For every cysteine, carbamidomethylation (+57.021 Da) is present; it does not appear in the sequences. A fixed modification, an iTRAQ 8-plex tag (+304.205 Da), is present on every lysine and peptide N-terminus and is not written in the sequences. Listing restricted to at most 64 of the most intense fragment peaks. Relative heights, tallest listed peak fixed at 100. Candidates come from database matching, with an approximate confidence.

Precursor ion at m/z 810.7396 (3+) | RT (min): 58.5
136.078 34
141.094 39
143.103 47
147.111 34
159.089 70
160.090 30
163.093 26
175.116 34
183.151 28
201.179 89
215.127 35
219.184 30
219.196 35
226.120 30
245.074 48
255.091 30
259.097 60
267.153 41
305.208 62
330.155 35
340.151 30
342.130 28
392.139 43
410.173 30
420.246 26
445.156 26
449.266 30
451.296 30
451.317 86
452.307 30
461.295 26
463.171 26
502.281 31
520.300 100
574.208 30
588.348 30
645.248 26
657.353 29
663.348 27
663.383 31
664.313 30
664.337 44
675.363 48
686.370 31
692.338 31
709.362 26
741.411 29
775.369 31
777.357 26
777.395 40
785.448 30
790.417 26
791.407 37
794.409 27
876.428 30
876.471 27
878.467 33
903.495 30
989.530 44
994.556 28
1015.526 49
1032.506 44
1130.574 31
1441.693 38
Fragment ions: 175.116 = y1, 449.266 = b2, 520.300 = b3, 588.348 = y5, 777.395 = b5, 790.417 = y7, 876.471 = b6, 903.495 = y8, 989.530 = b7, 1015.526 = y9-NH3, 1441.693 = y12
Top hit: GSAPCVLFFDELDSIATQR 0.99
PTMs: only the fixed ones | Molecular formula: C100[13C]7H168N27[15N]O34S | Bond coverage: 9 of 18 | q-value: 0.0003 | Precursor neutral mass: 2429.197 Da | Residues the ladder does not order: G1-S2, P4-C5, F8-E11, D13-S14, I15-Q18

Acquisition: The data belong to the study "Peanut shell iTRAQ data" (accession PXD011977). Organism(s): Arachis hypogaea. Sample conditions: run type: fraction series; material: shell; extract: high-pH reversed-phase peptide fraction; itraq channels: mixed treatment conditions. Peptides were generated by digestion with trypsin. The mass spectrometer was TripleTOF 5600.